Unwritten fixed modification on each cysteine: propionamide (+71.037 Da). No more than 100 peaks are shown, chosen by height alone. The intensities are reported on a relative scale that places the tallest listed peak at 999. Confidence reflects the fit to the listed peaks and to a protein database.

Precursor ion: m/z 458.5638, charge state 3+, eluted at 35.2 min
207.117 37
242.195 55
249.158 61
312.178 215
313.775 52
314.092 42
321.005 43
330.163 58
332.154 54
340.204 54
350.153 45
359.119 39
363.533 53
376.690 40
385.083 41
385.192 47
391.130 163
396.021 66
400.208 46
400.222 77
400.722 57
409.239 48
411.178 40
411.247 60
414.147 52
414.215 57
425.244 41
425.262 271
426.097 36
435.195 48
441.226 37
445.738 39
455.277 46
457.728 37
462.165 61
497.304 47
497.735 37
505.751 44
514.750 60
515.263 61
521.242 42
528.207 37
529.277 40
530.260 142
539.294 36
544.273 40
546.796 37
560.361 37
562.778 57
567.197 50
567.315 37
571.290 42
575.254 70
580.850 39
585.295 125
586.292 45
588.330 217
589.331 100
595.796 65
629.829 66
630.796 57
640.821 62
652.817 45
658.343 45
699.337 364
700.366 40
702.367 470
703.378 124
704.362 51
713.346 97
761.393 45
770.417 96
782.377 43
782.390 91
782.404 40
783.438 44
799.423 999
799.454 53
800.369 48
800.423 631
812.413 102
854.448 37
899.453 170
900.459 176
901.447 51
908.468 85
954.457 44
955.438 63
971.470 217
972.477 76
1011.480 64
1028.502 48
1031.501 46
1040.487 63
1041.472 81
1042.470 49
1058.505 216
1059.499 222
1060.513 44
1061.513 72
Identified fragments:
m/z 312.178: y2 +HR
m/z 425.262: y3 +L
m/z 588.330: y4 +Y
m/z 702.367: y5 +N
m/z 799.423: y6 +P
m/z 400.208: y6(2+)
m/z 971.470: y8 +GD
m/z 1058.505: y9 +S
m/z 630.796: y11(2+) +AM
m/z 575.254: b6
m/z 571.290: y4-17
m/z 782.390: y6-17
m/z 954.457: y8-17
m/z 1040.487: y9-18
m/z 1041.472: y9-17
m/z 521.242: y9-17(2+)
m/z 385.192: b4-18
m/z 391.130: internal MSGD
m/z 414.215: internal YLH
m/z 589.331: y4+i
m/z 800.423: y6+i
m/z 972.477: y8+i
m/z 1042.470: y9-17+i
m/z 1059.499: y9+i
Top candidate: LAMSGDPNYLHR - secure, 99%
Modifications: none
Chemical formula: C59H92N18O18S
Precursor mass error: +10.0 ppm
Bonds covered: 8 of 11
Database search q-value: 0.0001
Source protein: Serine/threonine-protein phosphatase 2A 65 kDa regulatory subunit A alpha isoform (PPP2R1A, P30153)
Taxon: Homo sapiens
Cleavage: one end was not made by the enzyme
Residues the ladder does not order: A2-M3, G5-D6, H11-R12

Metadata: Sample source (organism): Homo sapiens. Cortex homogenised, sarkosyl-insoluble fraction isolated by ultracentrifugation, FASP trypsin digestion with acrylamide alkylation, C18 desalting; nanoElute C18 90 min gradient on timsTOF Pro in DDA-PASEF mode. Sample details: material: cerebral cortex; clinical group: Alzheimer disease; extract: sarkosyl-insoluble fraction. enzyme=trypsin. Instrument = timsTOF Pro.